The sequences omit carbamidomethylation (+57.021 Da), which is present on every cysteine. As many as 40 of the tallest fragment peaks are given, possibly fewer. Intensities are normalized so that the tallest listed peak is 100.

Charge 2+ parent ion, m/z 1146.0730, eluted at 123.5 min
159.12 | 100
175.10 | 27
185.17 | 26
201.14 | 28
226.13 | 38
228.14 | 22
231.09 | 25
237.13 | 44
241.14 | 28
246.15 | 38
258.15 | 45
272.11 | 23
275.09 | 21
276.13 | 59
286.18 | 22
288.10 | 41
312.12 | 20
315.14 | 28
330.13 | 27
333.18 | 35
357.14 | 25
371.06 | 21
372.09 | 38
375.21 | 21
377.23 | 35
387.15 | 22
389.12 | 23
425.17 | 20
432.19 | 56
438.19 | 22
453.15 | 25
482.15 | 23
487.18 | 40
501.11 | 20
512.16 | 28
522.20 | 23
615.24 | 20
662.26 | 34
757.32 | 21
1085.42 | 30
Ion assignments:
m/z 159.12: W immonium
m/z 228.14: y2-H2O
m/z 246.15: y2
m/z 258.15: b2-H2O
m/z 276.13: b2
m/z 377.23: b3
m/z 432.19: y3
m/z 512.16: a4
m/z 522.20: b4-H2O
m/z 662.26: y5
m/z 757.32: b6
m/z 1085.42: b10
Peptide call: FKTYGCGSAIASSSLVTEWVK
Conf.: highly likely
Modified residues: only the fixed ones
Mass error: +0.5 ppm
Share of listed intensity explained: 39%
Backbone bonds with an ion: 7 of 20
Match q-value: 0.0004
Precursor neutral mass: 2290.131 Da
Order not fixed by the main ion series: F1-K2, Y4-C6, G7-I10, A11-V16, T17-E18, V20-K21

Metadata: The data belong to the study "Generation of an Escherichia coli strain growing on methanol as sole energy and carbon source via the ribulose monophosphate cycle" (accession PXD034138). The analysed material came from Escherichia coli. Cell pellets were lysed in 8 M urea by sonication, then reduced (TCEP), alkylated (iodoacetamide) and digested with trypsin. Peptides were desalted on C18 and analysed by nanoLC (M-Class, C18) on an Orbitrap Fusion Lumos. Recorded for this sample: material: cells. Proteins were proteolysed with trypsin. MS/MS acquired on Orbitrap Fusion Lumos. Fragment masses are of low resolution, good to about 0.5 m/z.